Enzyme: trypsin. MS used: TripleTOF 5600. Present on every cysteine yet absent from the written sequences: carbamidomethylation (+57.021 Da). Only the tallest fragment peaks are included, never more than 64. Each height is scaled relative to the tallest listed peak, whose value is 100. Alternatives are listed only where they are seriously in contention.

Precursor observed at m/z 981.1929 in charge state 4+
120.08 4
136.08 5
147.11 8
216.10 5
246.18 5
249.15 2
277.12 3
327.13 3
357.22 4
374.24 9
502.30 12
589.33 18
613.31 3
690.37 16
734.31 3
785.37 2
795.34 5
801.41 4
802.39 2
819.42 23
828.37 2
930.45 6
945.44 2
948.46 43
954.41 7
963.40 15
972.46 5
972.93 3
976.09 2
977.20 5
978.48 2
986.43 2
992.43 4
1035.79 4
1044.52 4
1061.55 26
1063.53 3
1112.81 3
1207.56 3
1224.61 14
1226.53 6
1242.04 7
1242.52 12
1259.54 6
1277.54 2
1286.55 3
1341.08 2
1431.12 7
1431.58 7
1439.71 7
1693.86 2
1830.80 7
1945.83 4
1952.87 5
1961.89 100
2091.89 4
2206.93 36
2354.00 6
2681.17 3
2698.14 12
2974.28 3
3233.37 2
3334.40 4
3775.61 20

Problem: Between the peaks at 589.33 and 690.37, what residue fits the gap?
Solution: The interval measures 101.04 and matches threonine (T), residue mass 101.05.

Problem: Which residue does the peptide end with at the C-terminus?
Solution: It is lysine (K).

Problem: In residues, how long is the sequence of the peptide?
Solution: The peptide has 33 residues.

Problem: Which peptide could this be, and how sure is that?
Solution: FGSGNRDNDEERPDLQNFDFESQYLEETSQQVK, 99%

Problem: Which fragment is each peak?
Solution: imm. F at 120.08, imm. Y at 136.08, y1 at 147.11, int SQ at 216.10, y2 at 246.18, int FE at 277.12, y3-NH3 at 357.22, y3 at 374.24, y4 at 502.30, y5 at 589.33, y6 at 690.37, b7 at 734.31, b14^2 at 795.34, y7-H2O at 801.41, y7-NH3 at 802.39, y7 at 819.42, b21^3 at 828.37, y8-H2O at 930.45, y8 at 948.46, b24^3 at 954.41, b9 at 963.40, b17^2 at 972.93, y9-NH3 at 1044.52, y9 at 1061.55, y10-NH3 at 1207.56, y10 at 1224.61, b21^2 at 1242.04, b23-NH3^2 at 1341.08, b24^2 at 1431.12, y12 at 1439.71, b16 at 1830.80, b18 at 2091.89, b19 at 2206.93, b20 at 2354.00, b23 at 2698.14, b25 at 2974.28, b32 at 3775.61

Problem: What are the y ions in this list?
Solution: y1, y2, y3, y4, y5, y6, y7, y8, y9, y10 and y12.

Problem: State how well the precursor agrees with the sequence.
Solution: The m/z should be 981.1913 in theory, so the error is +1.6 ppm.